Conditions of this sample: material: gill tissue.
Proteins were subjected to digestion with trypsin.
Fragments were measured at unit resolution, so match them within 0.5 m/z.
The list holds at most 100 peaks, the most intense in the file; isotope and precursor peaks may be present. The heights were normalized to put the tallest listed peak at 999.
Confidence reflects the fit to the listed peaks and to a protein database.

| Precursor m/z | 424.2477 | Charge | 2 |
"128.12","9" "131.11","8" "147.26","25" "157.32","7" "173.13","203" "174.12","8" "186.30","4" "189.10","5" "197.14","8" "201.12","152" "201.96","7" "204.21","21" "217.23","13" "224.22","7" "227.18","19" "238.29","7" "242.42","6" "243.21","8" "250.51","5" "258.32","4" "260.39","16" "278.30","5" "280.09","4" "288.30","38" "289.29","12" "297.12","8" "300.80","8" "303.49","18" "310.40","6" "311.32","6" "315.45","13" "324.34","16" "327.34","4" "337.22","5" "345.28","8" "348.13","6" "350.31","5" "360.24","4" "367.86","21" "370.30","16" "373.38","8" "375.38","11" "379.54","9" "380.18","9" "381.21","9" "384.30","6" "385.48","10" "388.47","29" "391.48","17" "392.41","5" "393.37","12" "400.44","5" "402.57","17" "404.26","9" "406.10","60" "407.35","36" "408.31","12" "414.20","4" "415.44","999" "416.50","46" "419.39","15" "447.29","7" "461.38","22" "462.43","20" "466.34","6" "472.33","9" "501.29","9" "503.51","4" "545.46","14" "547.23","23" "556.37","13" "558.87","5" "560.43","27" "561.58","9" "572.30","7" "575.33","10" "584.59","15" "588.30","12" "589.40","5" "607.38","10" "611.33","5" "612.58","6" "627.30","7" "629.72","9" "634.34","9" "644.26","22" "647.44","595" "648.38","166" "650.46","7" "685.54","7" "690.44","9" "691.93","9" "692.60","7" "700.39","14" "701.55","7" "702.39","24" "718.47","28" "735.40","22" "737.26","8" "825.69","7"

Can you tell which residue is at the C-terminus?
Lysine, K.

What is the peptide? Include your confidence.
SLSGSLVGK
How sure: 98%

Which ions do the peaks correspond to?
mz,ion
147.26,y1
204.21,y2
560.43,y6
647.44,y7
201.12,b2
288.30,b3
644.26,b7
173.13,a2
415.44,precursor-H2O++
561.58,y6 isotope
648.38,y7 isotope